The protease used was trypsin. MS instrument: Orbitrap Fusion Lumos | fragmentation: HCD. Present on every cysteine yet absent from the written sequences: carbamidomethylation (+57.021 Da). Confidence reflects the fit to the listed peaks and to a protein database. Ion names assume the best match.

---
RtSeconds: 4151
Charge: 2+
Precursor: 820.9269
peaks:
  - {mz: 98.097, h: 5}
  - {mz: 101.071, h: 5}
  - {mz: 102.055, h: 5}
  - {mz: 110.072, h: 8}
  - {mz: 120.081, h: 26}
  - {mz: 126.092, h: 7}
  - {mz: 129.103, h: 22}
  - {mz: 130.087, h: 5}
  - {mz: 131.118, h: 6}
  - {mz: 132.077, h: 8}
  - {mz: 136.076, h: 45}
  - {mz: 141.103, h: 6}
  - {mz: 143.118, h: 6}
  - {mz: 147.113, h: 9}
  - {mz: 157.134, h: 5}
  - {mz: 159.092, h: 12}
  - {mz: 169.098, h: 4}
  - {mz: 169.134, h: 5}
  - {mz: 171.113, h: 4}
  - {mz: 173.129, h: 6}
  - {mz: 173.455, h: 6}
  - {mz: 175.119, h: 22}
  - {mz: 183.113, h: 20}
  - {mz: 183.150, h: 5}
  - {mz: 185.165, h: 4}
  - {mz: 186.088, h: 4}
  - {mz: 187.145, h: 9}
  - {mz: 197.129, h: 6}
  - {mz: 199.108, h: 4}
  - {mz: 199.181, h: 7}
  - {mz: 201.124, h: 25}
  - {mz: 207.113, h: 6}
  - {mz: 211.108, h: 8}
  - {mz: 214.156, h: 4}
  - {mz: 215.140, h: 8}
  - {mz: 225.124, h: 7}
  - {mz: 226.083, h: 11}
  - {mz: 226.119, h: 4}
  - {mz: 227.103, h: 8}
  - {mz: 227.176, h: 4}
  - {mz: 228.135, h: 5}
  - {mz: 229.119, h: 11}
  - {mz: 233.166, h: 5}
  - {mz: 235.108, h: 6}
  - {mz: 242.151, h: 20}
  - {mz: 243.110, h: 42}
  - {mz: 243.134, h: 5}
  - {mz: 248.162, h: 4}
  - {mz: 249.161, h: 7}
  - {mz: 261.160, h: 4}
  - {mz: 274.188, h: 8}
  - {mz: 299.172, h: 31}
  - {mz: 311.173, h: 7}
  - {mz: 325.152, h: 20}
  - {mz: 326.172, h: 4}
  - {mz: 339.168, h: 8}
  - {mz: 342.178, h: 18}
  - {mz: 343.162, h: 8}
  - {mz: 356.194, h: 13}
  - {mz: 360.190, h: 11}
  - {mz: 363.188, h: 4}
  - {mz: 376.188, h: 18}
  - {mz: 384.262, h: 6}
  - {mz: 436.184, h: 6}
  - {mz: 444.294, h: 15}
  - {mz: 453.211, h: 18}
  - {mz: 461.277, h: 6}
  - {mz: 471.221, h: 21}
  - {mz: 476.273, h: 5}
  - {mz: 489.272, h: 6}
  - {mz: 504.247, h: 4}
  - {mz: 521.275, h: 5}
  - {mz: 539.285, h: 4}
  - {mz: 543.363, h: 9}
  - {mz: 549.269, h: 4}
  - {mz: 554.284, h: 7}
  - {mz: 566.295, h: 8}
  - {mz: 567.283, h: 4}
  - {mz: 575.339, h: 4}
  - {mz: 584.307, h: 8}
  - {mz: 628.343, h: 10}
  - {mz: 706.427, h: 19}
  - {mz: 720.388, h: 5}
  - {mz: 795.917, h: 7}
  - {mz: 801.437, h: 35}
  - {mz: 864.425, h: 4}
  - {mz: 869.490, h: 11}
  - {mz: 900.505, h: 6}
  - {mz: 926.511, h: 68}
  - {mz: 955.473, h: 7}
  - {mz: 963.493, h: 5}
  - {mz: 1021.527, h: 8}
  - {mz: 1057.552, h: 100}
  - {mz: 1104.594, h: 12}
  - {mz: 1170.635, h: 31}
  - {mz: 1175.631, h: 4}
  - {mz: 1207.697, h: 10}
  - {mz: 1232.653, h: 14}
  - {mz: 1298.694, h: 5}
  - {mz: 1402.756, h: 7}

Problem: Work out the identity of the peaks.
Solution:
mz,ion
1057.552,y9
926.511,y8
136.076,Y immonium
243.110,int. NQ
1170.635,y10
201.124,a2
175.119,y1
471.221,b4
325.152,b3-H2O
242.151,int. QI
706.427,y6
453.211,b4-H2O
342.178,int. VNQ
444.294,y4
356.194,int. NQI
229.119,b2
869.490,y7
543.363,y5
566.295,b5-H2O
211.108,b2-H2O
584.307,b5
343.162,b3
274.188,y2
143.118,int. GI-CO
1298.694,y11
101.071,Q immonium
102.055,a1
171.113,int. GI
214.156,int. QI-CO
567.283,b5-NH3

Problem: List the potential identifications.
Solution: EVNQIMGYYVGIVR, secure

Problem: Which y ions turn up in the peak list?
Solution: y1, y2, y4, y5, y6, y7, y8, y9, y10 and y11.

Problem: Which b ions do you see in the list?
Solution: b2, b3, b4 and b5.

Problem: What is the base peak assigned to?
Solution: m/z 1057.552 is due to y9, that is, the last 9 residues (MGYYVGIVR), charge 1+.

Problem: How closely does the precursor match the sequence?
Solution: Since the calculated m/z is 820.9269, the error works out to 0.0 ppm.